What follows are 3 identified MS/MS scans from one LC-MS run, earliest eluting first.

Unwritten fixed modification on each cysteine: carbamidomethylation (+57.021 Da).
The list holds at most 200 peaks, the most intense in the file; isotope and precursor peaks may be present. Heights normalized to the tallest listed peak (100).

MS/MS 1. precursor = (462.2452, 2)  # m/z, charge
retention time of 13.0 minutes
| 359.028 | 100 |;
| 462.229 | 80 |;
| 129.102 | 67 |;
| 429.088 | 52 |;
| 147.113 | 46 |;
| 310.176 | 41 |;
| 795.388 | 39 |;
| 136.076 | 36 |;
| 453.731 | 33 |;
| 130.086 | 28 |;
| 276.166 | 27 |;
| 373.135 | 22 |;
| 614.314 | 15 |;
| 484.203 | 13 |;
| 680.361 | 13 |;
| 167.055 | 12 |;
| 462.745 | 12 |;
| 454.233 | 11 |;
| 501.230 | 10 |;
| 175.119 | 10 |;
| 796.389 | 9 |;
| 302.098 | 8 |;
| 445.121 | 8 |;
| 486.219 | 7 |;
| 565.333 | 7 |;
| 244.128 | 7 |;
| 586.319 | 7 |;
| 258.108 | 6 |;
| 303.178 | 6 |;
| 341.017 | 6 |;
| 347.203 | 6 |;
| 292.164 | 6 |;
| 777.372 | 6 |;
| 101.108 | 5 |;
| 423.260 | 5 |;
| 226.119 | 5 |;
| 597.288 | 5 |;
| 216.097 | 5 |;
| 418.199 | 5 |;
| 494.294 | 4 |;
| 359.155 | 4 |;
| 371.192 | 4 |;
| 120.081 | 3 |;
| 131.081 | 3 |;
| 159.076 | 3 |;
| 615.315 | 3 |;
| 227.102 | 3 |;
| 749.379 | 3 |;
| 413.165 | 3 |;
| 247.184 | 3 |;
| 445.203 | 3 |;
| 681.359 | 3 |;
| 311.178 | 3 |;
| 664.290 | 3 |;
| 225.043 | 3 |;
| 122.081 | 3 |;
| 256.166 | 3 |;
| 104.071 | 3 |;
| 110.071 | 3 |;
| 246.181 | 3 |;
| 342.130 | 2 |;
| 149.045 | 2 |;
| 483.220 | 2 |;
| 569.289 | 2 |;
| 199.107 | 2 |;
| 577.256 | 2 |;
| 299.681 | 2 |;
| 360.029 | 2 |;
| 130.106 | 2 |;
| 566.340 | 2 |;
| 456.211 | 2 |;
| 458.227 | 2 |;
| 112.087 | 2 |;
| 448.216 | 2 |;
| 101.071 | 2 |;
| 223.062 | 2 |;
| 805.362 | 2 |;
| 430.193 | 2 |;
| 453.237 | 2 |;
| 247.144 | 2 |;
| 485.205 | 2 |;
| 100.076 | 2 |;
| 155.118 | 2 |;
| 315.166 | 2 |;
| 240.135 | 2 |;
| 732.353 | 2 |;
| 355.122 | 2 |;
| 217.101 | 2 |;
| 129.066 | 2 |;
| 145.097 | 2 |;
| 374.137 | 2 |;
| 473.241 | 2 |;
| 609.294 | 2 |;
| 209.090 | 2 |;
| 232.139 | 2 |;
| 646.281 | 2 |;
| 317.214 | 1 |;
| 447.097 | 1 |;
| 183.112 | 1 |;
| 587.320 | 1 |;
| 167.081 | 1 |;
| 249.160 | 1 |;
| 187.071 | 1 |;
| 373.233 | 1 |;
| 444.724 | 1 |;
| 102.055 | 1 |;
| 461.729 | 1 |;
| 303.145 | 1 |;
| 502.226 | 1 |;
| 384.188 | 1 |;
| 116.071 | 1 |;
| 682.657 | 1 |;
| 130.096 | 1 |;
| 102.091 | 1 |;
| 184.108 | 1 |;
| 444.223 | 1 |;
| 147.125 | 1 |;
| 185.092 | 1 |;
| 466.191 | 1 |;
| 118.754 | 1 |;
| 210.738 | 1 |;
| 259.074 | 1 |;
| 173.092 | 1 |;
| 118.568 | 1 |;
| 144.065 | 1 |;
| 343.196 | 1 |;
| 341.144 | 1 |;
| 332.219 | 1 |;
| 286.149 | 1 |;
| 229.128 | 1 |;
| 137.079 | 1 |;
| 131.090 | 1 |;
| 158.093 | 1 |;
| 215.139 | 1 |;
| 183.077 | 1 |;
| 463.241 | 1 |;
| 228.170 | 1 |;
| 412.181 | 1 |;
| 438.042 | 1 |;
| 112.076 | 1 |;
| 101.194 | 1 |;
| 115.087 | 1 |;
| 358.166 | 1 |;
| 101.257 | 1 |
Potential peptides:
1. KDDAAIYK (0.99)
Matched intensity: 52%; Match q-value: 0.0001
Peak annotations: y1 (147.113) | y2 (310.176) | y3 (423.260) | y4 (494.294) | y5 (565.333) | y6 (680.361) | y7 (795.388) | b2 (244.128) | b3 (359.155) | b4 (430.193) | b5 (501.230) | b6 (614.314) | b7 (777.372) | y1-H2O (129.102) | y1-NH3 (130.086) | y2-H2O (292.164) | b2-H2O (226.119) | b2-NH3 (227.102) | b3-H2O (341.144) | b3-NH3 (342.130) | b4-H2O (412.181) | b4-NH3 (413.165) | b5-H2O (483.220) | b5-NH3 (484.203) | b6-NH3 (597.288) | a1 (101.108) | a6 (586.319) | a7 (749.379) | precursor-H2O^2 (453.237) | precursor-NH3^2 (453.731) | internal DA-CO (159.076) | internal DA (187.071) | internal AAI (256.166) | internal DAA (258.108) | internal DDA (302.098) | internal DAAI (371.192) | internal DDAA (373.135) | immonium Y (136.076) | y1-H2O+i (130.106) | immonium Y+i (137.079) | y2+i (311.178) | internal DDAA+i (374.137) | precursor-NH3^2+i (454.233) | b5-NH3+i (485.205) | y5+i (566.340) | a6+i (587.320) | b6+i (615.315) | y6+i (681.359) | y7+i (796.389)

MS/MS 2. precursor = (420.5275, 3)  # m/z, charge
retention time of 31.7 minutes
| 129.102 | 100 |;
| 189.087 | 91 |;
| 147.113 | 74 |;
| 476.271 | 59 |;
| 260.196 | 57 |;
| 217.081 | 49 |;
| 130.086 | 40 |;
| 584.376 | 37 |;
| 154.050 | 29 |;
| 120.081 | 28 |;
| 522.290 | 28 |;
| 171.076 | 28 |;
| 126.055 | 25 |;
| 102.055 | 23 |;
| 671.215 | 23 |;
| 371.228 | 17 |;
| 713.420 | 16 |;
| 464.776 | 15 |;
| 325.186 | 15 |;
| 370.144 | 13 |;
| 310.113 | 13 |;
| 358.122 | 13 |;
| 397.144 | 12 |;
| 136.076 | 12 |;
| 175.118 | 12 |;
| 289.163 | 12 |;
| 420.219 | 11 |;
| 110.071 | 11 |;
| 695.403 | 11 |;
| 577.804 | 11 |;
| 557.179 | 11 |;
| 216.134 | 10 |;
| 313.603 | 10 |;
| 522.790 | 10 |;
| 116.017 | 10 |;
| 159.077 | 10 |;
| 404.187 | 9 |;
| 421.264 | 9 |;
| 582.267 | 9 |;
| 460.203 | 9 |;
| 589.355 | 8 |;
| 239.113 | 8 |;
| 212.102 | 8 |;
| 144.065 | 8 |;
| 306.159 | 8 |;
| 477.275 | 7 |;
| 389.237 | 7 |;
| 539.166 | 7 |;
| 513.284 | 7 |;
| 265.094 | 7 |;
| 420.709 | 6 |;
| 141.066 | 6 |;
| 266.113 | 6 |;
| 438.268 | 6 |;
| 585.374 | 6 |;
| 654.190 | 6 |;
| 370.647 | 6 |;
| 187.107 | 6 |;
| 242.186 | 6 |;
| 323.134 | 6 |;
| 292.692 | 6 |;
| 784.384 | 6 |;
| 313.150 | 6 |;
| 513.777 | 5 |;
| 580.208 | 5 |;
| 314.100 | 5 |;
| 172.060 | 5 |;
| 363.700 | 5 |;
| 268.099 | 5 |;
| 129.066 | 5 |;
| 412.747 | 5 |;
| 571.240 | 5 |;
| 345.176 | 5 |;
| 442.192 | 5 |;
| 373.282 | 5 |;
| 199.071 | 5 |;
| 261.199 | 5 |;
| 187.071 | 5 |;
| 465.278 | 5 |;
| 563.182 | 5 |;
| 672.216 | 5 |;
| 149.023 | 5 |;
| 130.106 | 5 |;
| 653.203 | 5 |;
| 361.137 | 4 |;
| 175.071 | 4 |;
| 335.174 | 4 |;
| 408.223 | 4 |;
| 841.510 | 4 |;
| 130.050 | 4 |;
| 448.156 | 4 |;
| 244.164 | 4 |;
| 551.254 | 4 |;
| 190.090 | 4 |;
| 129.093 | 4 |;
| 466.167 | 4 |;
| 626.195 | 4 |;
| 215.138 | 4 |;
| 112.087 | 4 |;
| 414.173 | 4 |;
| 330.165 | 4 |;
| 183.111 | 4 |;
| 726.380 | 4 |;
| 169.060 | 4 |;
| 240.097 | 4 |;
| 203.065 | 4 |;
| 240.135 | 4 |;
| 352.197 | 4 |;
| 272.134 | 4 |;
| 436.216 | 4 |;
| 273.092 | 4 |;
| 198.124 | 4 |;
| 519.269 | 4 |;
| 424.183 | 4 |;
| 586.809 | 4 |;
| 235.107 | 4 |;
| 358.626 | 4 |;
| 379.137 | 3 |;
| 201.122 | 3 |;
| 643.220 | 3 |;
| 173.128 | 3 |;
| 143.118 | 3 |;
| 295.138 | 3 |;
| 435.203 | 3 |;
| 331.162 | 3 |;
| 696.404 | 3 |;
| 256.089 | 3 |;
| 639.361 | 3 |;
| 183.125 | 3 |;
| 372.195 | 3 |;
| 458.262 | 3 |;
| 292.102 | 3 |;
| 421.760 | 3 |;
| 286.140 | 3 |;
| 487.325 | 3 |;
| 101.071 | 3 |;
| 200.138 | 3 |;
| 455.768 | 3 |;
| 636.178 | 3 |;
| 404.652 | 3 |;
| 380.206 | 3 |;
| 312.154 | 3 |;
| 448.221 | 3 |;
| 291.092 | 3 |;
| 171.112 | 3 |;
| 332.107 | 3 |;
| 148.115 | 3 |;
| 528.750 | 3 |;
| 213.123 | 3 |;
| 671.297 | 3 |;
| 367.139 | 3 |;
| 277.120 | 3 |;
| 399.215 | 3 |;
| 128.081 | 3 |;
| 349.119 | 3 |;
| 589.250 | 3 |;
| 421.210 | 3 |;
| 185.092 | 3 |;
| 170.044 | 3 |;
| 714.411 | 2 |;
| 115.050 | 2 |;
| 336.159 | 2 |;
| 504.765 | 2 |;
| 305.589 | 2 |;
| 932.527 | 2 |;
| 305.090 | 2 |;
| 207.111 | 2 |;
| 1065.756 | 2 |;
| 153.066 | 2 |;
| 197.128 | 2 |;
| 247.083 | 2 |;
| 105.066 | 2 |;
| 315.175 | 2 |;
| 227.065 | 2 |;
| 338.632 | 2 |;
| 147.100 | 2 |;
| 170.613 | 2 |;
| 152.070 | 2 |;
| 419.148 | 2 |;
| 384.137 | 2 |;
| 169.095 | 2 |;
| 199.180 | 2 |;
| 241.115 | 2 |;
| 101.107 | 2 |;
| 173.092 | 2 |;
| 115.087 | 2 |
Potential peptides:
1. DGHSCNLSELK (0.99)
Matched intensity: 34%; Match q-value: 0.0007; Protein: Cyclase (Mp_6g02310, A0AAF6BMP5)
Peak annotations: y1 (147.113) | y2 (260.196) | y3 (389.237) | y4 (476.271) | y5 (589.355) | y6^2 (352.197) | b3 (310.113) | b4 (397.144) | b5 (557.179) | b6 (671.215) | y1-H2O (129.102) | y1-NH3 (130.086) | y2-H2O (242.186) | y3-H2O (371.228) | y4-H2O (458.262) | b3-H2O (292.102) | b4-H2O (379.137) | b5-H2O (539.166) | b6-H2O (653.203) | b6-NH3 (654.190) | b7-NH3^2 (384.137) | a6 (643.220) | internal LSE-H2O (312.154) | internal LSE (330.165) | immonium K (101.107) | immonium E (102.055) | immonium H (110.071) | y1-H2O+i (130.106) | y1+i (148.115) | y2+i (261.199) | y4+i (477.275) | b6+i (672.216)
Probable co-eluting peptide: SEDSKEPNLLK, 3+, precursor 420.55. Ions: b2 (217.081) | b3 (332.107) | y3 (373.282) | y4 (487.325) | y5 (584.376) | y6 (713.420) | y7 (841.510)

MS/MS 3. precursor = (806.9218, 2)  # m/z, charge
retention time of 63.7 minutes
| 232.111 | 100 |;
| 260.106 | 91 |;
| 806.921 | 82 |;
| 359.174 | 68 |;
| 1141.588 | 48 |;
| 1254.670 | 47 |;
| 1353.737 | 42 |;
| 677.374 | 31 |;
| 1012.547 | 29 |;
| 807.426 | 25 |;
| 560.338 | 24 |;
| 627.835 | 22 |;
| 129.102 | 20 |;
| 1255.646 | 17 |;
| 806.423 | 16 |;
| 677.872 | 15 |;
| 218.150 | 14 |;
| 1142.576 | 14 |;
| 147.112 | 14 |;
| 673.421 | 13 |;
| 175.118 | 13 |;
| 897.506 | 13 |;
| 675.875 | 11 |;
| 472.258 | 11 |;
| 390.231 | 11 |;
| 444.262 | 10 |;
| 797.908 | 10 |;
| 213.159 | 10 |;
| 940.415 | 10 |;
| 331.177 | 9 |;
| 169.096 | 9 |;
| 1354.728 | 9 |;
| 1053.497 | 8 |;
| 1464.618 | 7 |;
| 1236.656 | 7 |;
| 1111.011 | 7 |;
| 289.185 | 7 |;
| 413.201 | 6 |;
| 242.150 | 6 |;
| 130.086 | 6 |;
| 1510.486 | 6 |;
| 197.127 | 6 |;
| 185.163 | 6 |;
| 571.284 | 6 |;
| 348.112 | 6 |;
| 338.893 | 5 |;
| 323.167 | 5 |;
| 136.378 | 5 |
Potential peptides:
1. CVVIEDSHIGLTAAK (0.99)
Matched intensity: 84%; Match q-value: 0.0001; Protein: Haloacid dehalogenase-like hydrolase domain-containing protein (AXG93_2884s1140, A0A176WM60)
Peak annotations: y1 (147.112) | y2 (218.150) | y3 (289.185) | y4 (390.231) | y6 (560.338) | y7 (673.421) | y9 (897.506) | y10 (1012.547) | y11 (1141.588) | y11^2 (571.284) | y12 (1254.670) | y12^2 (627.835) | y13 (1353.737) | y13^2 (677.374) | b2 (260.106) | b3 (359.174) | b4 (472.258) | b8 (940.415) | b9 (1053.497) | y1-H2O (129.102) | y1-NH3 (130.086) | y12-H2O (1236.656) | a2 (232.111) | a3 (331.177) | a4 (444.262) | precursor-H2O^2 (797.908) | precursor^2 (806.921) | internal VI-CO (185.163) | internal VI (213.159) | y13^2+i (677.872) | precursor^2+i (807.426)

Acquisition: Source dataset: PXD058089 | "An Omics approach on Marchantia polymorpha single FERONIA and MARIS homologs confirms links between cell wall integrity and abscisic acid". Taxonomy: Marchantia polymorpha. Sample details: run type: fraction series; material: thallus with rhizoids; pooled conditions: Tak-1, Tak-2, Mpfer-1, Mpmri-1; extract: strong cation exchange fractionation; fraction: SCX fraction 6. The enzyme used for digestion was trypsin. Mass spectrometer Q Exactive Plus, fragmentation HCD.